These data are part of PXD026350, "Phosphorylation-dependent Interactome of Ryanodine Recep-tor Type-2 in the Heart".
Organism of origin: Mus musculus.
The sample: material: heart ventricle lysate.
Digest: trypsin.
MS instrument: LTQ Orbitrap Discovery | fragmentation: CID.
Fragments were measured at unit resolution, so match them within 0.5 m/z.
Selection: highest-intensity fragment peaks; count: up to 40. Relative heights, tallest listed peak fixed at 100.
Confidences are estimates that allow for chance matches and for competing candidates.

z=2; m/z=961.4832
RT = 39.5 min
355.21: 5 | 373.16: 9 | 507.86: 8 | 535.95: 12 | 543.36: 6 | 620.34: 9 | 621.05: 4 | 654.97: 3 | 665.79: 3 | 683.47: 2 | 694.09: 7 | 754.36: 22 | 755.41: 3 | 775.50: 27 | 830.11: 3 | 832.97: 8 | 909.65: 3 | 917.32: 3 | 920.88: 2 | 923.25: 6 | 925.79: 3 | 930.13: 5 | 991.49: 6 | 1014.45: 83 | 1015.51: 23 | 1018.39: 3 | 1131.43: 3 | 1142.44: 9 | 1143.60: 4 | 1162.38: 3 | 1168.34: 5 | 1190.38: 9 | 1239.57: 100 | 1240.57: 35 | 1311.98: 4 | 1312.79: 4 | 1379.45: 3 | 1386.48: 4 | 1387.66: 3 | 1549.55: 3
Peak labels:
* 543.36 = y5
* 754.36 = y7
* 917.32 = y8
* 1014.45 = y9
* 507.86 = y9²⁺
* 1142.44 = y10
* 1239.57 = y11
* 620.34 = y11²⁺
* 1386.48 = y12
* 694.09 = y12²⁺
* 1549.55 = y13
* 775.50 = y13²⁺
* 832.97 = y14²⁺
* 373.16 = b3
* 535.95 = b4
* 683.47 = b5
* 1168.34 = b9
* 1379.45 = b11
* 355.21 = b3-H2O
* 755.41 = y7+i
* 1015.51 = y9+i
* 1143.60 = y10+i
* 1240.57 = y11+i
* 1387.66 = y12+i
Rank 1: (cam)-LSDYFPKPYPNPEAAR [leaning]